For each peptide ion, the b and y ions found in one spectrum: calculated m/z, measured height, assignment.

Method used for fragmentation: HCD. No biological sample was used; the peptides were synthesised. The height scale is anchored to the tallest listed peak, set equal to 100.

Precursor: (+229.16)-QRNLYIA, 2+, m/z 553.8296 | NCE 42
203.139 12 <y_2>
358.229 26 <b_1>
371.232 86 <b_4++>
452.764 100 <b_5++>
509.306 19 <b_6++>
741.457 43 <b_4>
904.520 31 <b_5>

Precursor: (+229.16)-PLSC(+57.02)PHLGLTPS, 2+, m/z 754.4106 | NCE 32
203.103 30 <y_2>
304.150 9 <y_3>
440.307 3 <b_2>
461.244 100 <b_6++>
517.786 42 <b_7++>
527.339 4 <b_3>
546.297 97 <b_8++>
587.340 2 <y_6>
602.839 53 <b_9++>
653.363 36 <b_10++>
687.370 13 <b_4>
701.889 2 <b_11++>
921.481 8 <b_6>
1034.565 3 <b_7>
1091.587 2 <b_8>
1204.671 2 <b_9>
1305.719 1 <b_10>

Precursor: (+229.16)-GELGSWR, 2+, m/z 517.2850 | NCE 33
175.119 90 <y_1>
287.192 9 <b_1>
361.198 7 <y_2>
416.234 56 <b_2>
448.230 3 <y_3>
505.252 11 <y_4>
529.318 26 <b_3>
586.340 39 <b_4>
618.336 33 <y_5>
673.372 100 <b_5>
747.378 5 <y_6>
859.451 27 <b_6>

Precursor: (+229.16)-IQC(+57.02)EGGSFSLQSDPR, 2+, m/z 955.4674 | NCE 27
175.119 3 <y_1>
272.172 100 <y_2>
343.254 5 <b_1>
471.313 2 <b_2>
631.344 1 <b_3>
760.386 2 <b_4>
1638.763 9 <b_13>

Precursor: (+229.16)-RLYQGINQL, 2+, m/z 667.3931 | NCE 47
132.102 27 <y_1>
260.160 3 <y_2>
386.271 55 <b_1>
395.742 52 <b_4++>
424.253 100 <b_5++>
480.795 13 <b_6++>
499.355 15 <b_2>
537.817 23 <b_7++>
662.419 37 <b_3>
790.477 30 <b_4>
847.499 63 <b_5>
960.583 7 <b_6>
1074.626 8 <b_7>

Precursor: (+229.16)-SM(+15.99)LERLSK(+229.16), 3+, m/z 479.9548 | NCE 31
232.158 8 <y_2++>
288.700 6 <y_3++>
317.202 9 <b_1>
366.750 89 <y_4++>
376.276 39 <y_1>
431.271 61 <y_5++>
431.736 34 <b_5++>
463.308 100 <y_2>
464.238 20 <b_2>
487.813 17 <y_6++>
531.794 5 <b_7++>
561.331 5 <y_7++>
576.392 63 <y_3>
577.322 21 <b_3>
706.364 15 <b_4>
732.493 1 <y_4>

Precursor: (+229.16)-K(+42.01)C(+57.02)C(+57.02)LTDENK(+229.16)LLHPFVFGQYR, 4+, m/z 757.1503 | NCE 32
175.119 8 <y_1>
360.672 4 <b_3++>
400.276 8 <b_1>
417.214 3 <b_4++>
458.737 3 <y_7++>
466.241 2 <y_3>
467.738 13 <b_5++>
507.264 78 <y_8++>
523.262 23 <y_4>
525.252 3 <b_6++>
550.618 25 <b_9+++>
560.306 5 <b_2>
575.793 12 <y_9++>
589.773 3 <b_7++>
616.688 2 <y_13+++>
659.702 13 <y_14+++>
670.331 52 <y_5>
671.694 55 <b_12+++>
704.044 8 <b_13+++>
720.337 11 <b_3>
753.067 5 <b_14+++>
769.399 70 <y_6>
786.090 8 <b_15+++>
825.423 40 <b_9++>
833.421 9 <b_4>
835.113 3 <b_16+++>
881.965 52 <b_10++>
916.468 34 <y_7>
924.528 14 <y_13++>
934.469 5 <b_5>
938.507 98 <b_11++>
1007.037 79 <b_12++>
1013.520 100 <y_8>
1046.562 3 <y_15++>
1049.496 11 <b_6>
1097.086 3 <y_16++>
1150.579 11 <y_9>

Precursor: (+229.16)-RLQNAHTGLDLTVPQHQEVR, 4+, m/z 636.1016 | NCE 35
175.119 17 <y_1>
274.187 13 <y_2>
317.189 2 <b_6+++>
334.677 9 <y_5++>
369.879 6 <b_8+++>
371.232 4 <b_4++>
386.271 4 <b_1>
403.230 6 <y_3>
406.751 2 <b_5++>
407.574 4 <b_9+++>
445.916 65 <b_10+++>
447.233 26 <y_7++>
475.280 11 <b_6++>
483.611 6 <b_11+++>
517.293 7 <b_12+++>
525.804 4 <b_7++>
531.289 13 <y_4>
554.315 11 <b_8++>
603.833 4 <y_10++>
610.857 17 <b_9++>
668.370 100 <b_10++>
724.912 19 <b_11++>
775.436 17 <b_12++>
796.406 17 <y_6>
812.494 4 <b_5>
824.970 4 <b_13++>
893.459 94 <y_7>
949.553 4 <b_6>
992.527 4 <y_8>
1093.575 6 <y_9>

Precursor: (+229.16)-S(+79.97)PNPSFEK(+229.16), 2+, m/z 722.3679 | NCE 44
376.276 100 <y_1>
397.169 49 <b_1>
418.739 7 <y_5++>
505.318 46 <y_2>
608.264 9 <b_3>
652.387 33 <y_3>
739.419 24 <y_4>
836.472 79 <y_5>
950.514 9 <y_6>
1047.567 17 <y_7>

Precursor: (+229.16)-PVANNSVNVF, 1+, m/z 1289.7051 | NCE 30
327.223 3 <b_1>
426.291 75 <b_2>
497.328 59 <b_3>
611.371 47 <b_4>
725.414 56 <b_5>
812.446 88 <b_6>
911.515 60 <b_7>
1025.558 100 <b_8>
1124.626 55 <b_9>

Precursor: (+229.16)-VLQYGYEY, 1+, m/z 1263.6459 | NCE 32
311.124 1 <y_2>
329.239 60 <b_1>
442.323 60 <b_2>
570.381 100 <b_3>
694.272 2 <y_5>
733.445 35 <b_4>
790.466 43 <b_5>
822.330 1 <y_6>
935.415 1 <y_7>
953.529 27 <b_6>
1082.572 26 <b_7>

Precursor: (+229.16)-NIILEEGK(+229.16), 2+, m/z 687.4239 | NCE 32
344.213 76 <b_1>
376.276 23 <y_1>
433.297 55 <y_2>
457.297 100 <b_2>
562.340 47 <y_3>
570.381 84 <b_3>
683.465 47 <b_4>
691.382 58 <y_4>
804.466 86 <y_5>
812.508 34 <b_5>
917.551 58 <y_6>
941.551 23 <b_6>
998.572 5 <b_7>
1030.635 28 <y_7>

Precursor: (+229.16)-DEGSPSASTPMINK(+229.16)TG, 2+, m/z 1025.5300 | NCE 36
345.197 68 <b_1>
474.240 51 <b_2>
531.261 40 <b_3>
534.345 35 <y_3>
618.293 100 <b_4>
648.388 60 <y_4>
761.472 21 <y_5>
802.378 27 <b_6>
873.415 31 <b_7>
892.512 7 <y_6>
937.490 9 <b_14++>
960.447 28 <b_8>
989.565 83 <y_7>
1061.495 26 <b_9>
1090.613 10 <y_8>
1177.645 15 <y_9>
1248.682 8 <y_10>
1289.588 7 <b_11>
1402.672 8 <b_12>
1432.767 23 <y_12>